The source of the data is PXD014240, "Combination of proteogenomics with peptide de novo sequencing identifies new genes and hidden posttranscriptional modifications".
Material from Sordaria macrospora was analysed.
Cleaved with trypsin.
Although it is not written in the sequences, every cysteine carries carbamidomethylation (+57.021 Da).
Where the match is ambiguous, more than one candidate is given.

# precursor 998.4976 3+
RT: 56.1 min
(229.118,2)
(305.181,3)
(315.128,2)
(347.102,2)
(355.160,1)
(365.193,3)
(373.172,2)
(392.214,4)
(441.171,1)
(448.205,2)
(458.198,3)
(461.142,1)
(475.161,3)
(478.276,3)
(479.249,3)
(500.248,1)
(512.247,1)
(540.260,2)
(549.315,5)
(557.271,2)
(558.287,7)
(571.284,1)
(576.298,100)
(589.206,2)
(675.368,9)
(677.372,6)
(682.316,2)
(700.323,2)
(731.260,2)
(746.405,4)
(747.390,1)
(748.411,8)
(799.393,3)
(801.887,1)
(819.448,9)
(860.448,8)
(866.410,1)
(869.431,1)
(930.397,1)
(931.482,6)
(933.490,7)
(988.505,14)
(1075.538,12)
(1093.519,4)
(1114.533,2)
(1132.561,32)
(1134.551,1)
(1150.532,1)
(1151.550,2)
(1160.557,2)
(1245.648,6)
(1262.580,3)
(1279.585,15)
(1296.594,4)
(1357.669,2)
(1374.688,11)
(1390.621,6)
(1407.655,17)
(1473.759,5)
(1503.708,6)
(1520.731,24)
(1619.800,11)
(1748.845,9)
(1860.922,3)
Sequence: NLHLAQAANCGEQIVEIGSGANAVPSSTGK
Probability: 99%
Alternative assignments: none close
Molecular formula: C124H205N39O45S
Monoisotopic mass: 2992.4672 Da
Precursor mass error: +1.2 ppm
Explained intensity: 89%
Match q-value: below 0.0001
Protein: Peptidase A1 domain-containing protein (SMACR_03889, A0A8S8ZQ20)
Position in protein: 397-426
Taxon: Sordaria macrospora
Neutral mass: 2992.471 Da
Order not shown by the fragments: N1-H3, T28-K30
Identified fragments:
(229.118,2) int(VE)
(305.181,3) y3
(315.128,2) int(GEQ)
(347.102,2) int(CGE)
(355.160,1) unassigned
(365.193,3) b3
(373.172,2) int(PSST)
(392.214,4) y4
(441.171,1) unassigned
(448.205,2) unassigned
(458.198,3) unassigned
(461.142,1) int(NCGE)
(475.161,3) int(CGEQ)
(478.276,3) b4
(479.249,3) y5
(500.248,1) unassigned
(512.247,1) unassigned
(540.260,2) unassigned
(549.315,5) b5
(557.271,2) unassigned
(558.287,7) y6-H2O
(571.284,1) unassigned
(576.298,100) y6
(589.206,2) unassigned
(675.368,9) y7
(677.372,6) b6
(682.316,2) unassigned
(700.323,2) unassigned
(731.260,2) unassigned
(746.405,4) y8
(747.390,1) unassigned
(748.411,8) b7
(799.393,3) unassigned
(801.887,1) b15-NH3²⁺
(819.448,9) b8
(860.448,8) y9
(866.410,1) b16-NH3²⁺
(869.431,1) unassigned
(930.397,1) unassigned
(931.482,6) y10
(933.490,7) b9
(988.505,14) y11
(1075.538,12) y12
(1093.519,4) b10
(1114.533,2) unassigned
(1132.561,32) y13
(1134.551,1) unassigned
(1150.532,1) b11
(1151.550,2) b23-NH3²⁺
(1160.557,2) unassigned
(1245.648,6) y14
(1262.580,3) unassigned
(1279.585,15) b12
(1296.594,4) unassigned
(1357.669,2) y15-NH3
(1374.688,11) y15
(1390.621,6) b13-NH3
(1407.655,17) b13
(1473.759,5) y16
(1503.708,6) b14-NH3
(1520.731,24) b14
(1619.800,11) b15
(1748.845,9) b16
(1860.922,3) unassigned